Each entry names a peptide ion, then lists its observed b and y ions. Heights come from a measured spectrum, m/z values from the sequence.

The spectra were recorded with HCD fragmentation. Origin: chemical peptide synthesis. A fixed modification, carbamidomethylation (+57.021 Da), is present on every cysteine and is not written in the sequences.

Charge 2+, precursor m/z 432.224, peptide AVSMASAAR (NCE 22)
171.113 31 b2
175.119 1 y1
246.156 1 y2
258.145 9 b3
303.655 1 y6 2+
317.193 2 y3
347.171 8 y7 2+
389.185 1 b4
396.705 2 y8 2+
404.225 14 y4
460.222 1 b5
475.262 32 y5
606.303 13 y6
693.335 100 y7

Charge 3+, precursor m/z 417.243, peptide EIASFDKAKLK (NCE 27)
147.113 10 y1
243.134 2 b2
260.197 4 y2
294.216 3 y5 2+
351.729 4 y6 2+
388.292 2 y3
425.263 24 y7 2+
459.329 4 y4
468.779 60 y8 2+
504.298 100 y9 2+
552.308 3 b10 2+
560.840 3 y10 2+
587.424 5 y5
702.451 7 y6
849.519 5 y7

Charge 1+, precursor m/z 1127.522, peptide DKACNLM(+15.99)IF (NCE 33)
244.129 24 b2
315.166 33 b3
426.206 21 y3
475.197 68 b4
589.240 49 b5
702.324 100 b6
813.363 9 y6
849.359 50 b7
962.443 33 b8
1012.495 8 y8

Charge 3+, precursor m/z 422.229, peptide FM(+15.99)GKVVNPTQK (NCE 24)
147.113 17 y1
237.140 27 y4 2+
275.171 5 y2
294.161 7 y5 2+
295.111 17 b2
339.686 10 b6 2+
376.219 7 y3
396.707 7 b7 2+
445.234 2 b8 2+
473.272 90 y4
485.788 100 y9 2+
495.758 5 b9 2+
559.305 93 y10 2+
579.296 12 b5
587.315 34 y5
678.364 17 b6
686.383 15 y6
785.452 12 y7
792.407 10 b7

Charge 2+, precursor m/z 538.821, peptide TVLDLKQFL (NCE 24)
132.102 6 y1
201.123 60 b2
279.170 6 y2
314.207 7 b3
407.229 4 y3
429.234 6 b4
438.763 8 y7 2+
488.297 7 y8 2+
535.324 7 y4
648.408 6 y5
763.435 24 y6
798.472 12 b7
876.519 100 y7
945.540 9 b8

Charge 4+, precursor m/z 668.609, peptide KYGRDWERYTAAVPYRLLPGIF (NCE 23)
166.086 48 y1
279.170 3 y2
433.245 6 y4
532.935 3 b13 3+
538.319 3 y9 2+
747.064 18 b18 3+
749.365 4 b12 2+
798.422 51 b20 3+
798.900 5 b13 2+
836.117 100 b21 3+
848.445 1 y21 3+

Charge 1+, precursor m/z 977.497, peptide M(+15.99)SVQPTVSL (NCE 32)
219.134 11 y2
235.075 65 b2
318.202 12 y3
334.143 89 b3
419.250 4 y4
462.202 48 b4
516.303 100 y5
559.254 2 b5
644.361 9 y6
660.302 6 b6
759.371 11 b7
846.403 3 b8

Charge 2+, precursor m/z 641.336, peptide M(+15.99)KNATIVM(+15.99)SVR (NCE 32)
175.119 14 y1
276.138 52 b2
361.219 11 y3
390.181 20 b3
461.218 12 b4
508.255 9 y4
562.265 4 b5
567.819 14 y10 2+
607.323 26 y5
675.349 4 b6
720.407 24 y6
821.455 56 y7
892.492 58 y8
1006.535 100 y9
1134.630 8 y10